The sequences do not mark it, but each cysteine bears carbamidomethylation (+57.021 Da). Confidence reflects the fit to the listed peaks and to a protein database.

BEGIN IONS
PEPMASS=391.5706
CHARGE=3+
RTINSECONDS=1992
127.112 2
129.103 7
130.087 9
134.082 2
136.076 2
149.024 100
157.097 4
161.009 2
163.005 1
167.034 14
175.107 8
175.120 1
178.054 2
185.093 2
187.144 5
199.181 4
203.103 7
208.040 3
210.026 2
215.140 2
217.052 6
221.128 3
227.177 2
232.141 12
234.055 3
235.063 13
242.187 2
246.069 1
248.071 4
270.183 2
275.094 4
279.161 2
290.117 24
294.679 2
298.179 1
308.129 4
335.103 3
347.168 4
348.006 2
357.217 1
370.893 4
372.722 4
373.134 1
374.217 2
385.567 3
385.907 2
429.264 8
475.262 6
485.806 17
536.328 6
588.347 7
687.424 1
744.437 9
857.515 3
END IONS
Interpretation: TTLLGVLKDGR (0.99)
Monoisotopic mass: 1171.6925 Da
Share of listed intensity explained: 27%
Backbone bonds with an ion: 9 of 10
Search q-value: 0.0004
Protein's organism: Dictyostelium discoideum
Precursor neutral mass: 1171.690 Da
Order not shown by the fragments: G5-V6
Peaks accounted for: 175.120 (y1) | 232.141 (y2) | 347.168 (y3) | 475.262 (y4) | 588.347 (y5) | 294.679 (y5++) | 744.437 (y7) | 372.722 (y7++) | 857.515 (y8) | 485.806 (y9++) | 536.328 (y10++) | 203.103 (b2) | 185.093 (b2-H2O) | 298.179 (b3-H2O) | 175.107 (a2) | 385.567 (p-H2O+++) | 270.183 (int LGV)

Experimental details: Species: Dictyostelium discoideum. Anti-FOS antibody bead immunoprecipitation from CHAPS lysate, elution with methylfucoside in urea, reduction, alkylation, LysC/trypsin digestion, C18 cleanup; nanoLC 75 min gradient, Q Exactive Plus, stepped HCD, top 20. Recorded for this sample: strain: AX3; genotype: wild type; treatment: immunoprecipitation with anti-O-Ser-fucose antibody; extract: anti-FOS immunoprecipitate. The protein sample was treated with trypsin for digestion. The peptide ions were fragmented by HCD; the mass spectrometer was Q Exactive Plus.